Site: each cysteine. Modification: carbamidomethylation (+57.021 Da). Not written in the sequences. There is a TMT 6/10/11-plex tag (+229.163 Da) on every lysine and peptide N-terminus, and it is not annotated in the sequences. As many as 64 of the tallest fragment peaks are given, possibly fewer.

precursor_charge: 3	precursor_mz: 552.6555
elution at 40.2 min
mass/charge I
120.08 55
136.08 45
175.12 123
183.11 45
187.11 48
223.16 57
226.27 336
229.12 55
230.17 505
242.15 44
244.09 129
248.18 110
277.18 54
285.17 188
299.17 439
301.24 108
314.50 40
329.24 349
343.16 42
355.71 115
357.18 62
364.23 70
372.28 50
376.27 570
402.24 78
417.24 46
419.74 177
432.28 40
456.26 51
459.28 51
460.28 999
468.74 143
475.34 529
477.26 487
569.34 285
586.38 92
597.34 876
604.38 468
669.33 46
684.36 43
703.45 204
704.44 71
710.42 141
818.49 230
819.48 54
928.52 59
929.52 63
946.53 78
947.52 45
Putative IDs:
- VMHLQDVEVK | secure
Molecular formula: C68[13C]8H128N16[15N]2O20S | Calculated monoisotopic mass: 1654.9482 Da | Bonds covered: 9 of 9 | Species: Homo sapiens | Measured neutral mass: 1654.945 Da | Stretches of unproven order: none
Annotated peaks:
| m/z | ion |
|---|---|
| 376.27 | y(1) |
| 475.34 | y(2) |
| 604.38 | y(3) |
| 703.45 | y(4) |
| 818.49 | y(5) |
| 946.53 | y(6) |
| 329.24 | b(1) |
| 460.28 | b(2) |
| 597.34 | b(3) |
| 299.17 | b(3)++ |
| 710.42 | b(4) |
| 355.71 | b(4)++ |
| 419.74 | b(5)++ |
| 477.26 | b(6)++ |
| 586.38 | y(3)-H2O |
| 928.52 | y(6)-H2O |
| 929.52 | y(6)-NH3 |
| 468.74 | b(6)-NH3++ |
| 301.24 | a(1) |
| 432.28 | a(2) |
| 569.34 | a(3) |
| 229.12 | int. VE |
| 242.15 | int. LQ |
| 244.09 | int. QD |
| 357.18 | int. LQD |
| 230.17 | cleaved tag |

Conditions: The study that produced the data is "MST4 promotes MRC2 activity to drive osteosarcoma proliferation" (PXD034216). The biological material was derived from Homo sapiens. Conditions of this sample: strain: SaOS-2; material: osteosarcoma cells; tmt mix: MST4 overexpression and empty vector control, three replicates each. Proteins were cut into peptides with trypsin. Acquired on Orbitrap Fusion with HCD.